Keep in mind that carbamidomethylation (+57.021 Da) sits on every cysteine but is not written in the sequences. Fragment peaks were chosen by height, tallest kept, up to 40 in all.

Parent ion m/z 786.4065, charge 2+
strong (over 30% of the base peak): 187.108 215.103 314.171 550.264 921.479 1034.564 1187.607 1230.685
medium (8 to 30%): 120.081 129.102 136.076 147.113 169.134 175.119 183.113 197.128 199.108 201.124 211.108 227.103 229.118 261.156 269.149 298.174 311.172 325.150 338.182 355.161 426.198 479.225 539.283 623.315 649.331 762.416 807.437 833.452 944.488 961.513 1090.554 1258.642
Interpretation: DVVAPEQALVAW[Dioxidation]GGK (highly likely, 90%)
Formula: C70H110N18O23 | Calculated monoisotopic mass: 1570.7991 Da | Precursor error: -0.4 ppm | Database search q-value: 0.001 | Protein match: Motile sperm domain-containing protein 2-like (LOC118281058, A0A2H1WZP6) | Measured neutral mass: 1570.798 Da
Annotation: 215.10 [b2], 1187.61 [y11], 314.17 [b3], 187.11 [a2], 550.26 [y5], 649.33 [y6], 355.16 [internal PEQ], 833.45 [y8], 762.42 [y7], 227.10 [internal PE], 426.20 [internal APEQ], 539.28 [internal PEQAL], 961.51 [y9], 199.11 [internal PE-CO], 129.10 [y1-H2O], 479.23 [y4], 147.11 [y1], 1258.64 [y12], 944.49 [y9-NH3], 1090.55 [y10], 261.16 [y3]

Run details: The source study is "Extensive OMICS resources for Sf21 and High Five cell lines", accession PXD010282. The study covers Spodoptera frugiperda and Trichoplusia ni. Sample conditions: strain: Sf21; material: cells; extract: tryptic peptides, high pH reversed-phase prefractionated; method: MaxQuant Andromeda peak list, HCD FTMS. The protein sample was treated with trypsin for digestion. Multiply charged fragments may be listed at their singly charged m/z, since the data were charge-deconvoluted.